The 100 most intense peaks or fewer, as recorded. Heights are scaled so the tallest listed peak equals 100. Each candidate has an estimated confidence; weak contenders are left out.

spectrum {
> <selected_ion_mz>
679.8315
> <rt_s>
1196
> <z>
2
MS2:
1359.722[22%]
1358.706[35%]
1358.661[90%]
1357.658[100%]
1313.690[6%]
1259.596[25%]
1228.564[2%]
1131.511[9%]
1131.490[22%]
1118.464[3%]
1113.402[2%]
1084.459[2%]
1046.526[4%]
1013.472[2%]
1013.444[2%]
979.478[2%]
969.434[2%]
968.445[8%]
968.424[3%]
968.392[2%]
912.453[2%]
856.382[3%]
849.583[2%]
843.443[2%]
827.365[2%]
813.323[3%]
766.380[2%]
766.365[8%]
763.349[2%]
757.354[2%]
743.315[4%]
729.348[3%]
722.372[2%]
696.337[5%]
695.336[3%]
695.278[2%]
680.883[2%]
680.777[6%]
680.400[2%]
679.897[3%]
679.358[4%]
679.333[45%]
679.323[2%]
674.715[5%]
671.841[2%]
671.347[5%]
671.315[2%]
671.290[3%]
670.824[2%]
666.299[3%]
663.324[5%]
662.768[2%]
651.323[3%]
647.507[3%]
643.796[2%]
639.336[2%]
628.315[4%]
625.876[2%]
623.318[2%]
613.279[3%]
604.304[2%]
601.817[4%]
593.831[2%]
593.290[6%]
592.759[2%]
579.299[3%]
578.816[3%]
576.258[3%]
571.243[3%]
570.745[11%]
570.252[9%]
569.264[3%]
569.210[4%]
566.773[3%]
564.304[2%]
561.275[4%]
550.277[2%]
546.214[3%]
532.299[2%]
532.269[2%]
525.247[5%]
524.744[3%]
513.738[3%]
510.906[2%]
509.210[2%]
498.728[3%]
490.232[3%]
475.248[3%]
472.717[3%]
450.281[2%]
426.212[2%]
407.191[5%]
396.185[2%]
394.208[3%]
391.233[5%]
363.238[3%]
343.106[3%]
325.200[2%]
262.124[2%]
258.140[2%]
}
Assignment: VKYSDAYGEAQK [0.99]
Modifications: none; Calculated mass: 1357.6514 Da; Precursor error: -2.2 ppm; Cleavages seen: 8 of 11; Taxon: Chryseobacterium nematophagum; Order not fixed by the main ion series: S4-D5, A10-K12
Peak annotations: y4+ at 475.248, y5+ at 532.269, y6+ at 695.336, y7+ at 766.380, y9+ at 968.424, y10+ at 1131.490, y11+ at 1259.596, b3+ at 391.233, b5+ at 593.290, b9+ at 1013.444, y2-NH3+ at 258.140, b5-NH3+ at 576.258, a3+ at 363.238, p-H2O++ at 670.824, p-NH3++ at 671.315, p+ at 1358.661, y9+ iso1 at 969.434

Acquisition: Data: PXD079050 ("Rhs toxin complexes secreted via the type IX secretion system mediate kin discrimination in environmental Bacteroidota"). The analysed material came from Chryseobacterium nematophagum. Conditions of this sample: material: culture supernatant (secreted proteins); genotype: wild type; time: overnight culture; extract: TCA precipitation. Digestion enzyme: trypsin. Which instrument? timsTOF HT.